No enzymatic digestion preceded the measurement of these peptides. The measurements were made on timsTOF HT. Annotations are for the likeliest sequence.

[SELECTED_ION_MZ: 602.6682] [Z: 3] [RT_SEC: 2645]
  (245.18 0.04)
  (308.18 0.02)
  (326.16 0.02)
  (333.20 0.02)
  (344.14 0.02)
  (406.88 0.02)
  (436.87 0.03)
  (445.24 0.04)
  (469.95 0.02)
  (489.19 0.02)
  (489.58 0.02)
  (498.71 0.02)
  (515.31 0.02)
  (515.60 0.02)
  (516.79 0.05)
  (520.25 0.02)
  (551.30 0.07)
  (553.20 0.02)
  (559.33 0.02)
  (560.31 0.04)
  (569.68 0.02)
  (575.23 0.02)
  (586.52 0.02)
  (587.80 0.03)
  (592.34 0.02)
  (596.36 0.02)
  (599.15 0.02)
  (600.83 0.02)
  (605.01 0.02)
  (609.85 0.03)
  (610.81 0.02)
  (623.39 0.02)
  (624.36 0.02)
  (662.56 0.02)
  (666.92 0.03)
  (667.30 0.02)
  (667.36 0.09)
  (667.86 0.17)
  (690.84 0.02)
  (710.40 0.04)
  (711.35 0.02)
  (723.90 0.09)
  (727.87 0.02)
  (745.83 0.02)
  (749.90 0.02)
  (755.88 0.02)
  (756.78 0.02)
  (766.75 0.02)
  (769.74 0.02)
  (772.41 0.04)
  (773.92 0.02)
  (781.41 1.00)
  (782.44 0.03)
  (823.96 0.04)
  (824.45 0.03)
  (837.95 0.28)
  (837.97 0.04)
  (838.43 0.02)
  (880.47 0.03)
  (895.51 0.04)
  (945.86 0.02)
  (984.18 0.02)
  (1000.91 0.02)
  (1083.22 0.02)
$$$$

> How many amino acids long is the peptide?
16 residues long.

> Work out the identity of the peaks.
245.18 y(2) | 624.36 b(5) | 782.44 b(7) | 895.51 b(8) | 516.79 b(9)++ | 560.31 b(10)++ | 609.85 b(11)++ | 667.36 b(12)++ | 723.90 b(13)++ | 781.41 b(14)++ | 837.95 b(15)++ | 326.16 b(2)-NH3 | 551.30 b(10)-H2O++ | 600.83 b(11)-H2O++ | 772.41 b(14)-H2O++

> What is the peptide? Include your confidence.
WRAPIASIHSVDLDLL (high, 99%)

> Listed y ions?
y2.

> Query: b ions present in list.
b5, b7, b8, b9, b10, b11, b12, b13, b14 and b15.

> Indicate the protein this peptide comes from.
Protein AF1q (Mllt11, P97783), residues 75 to 90.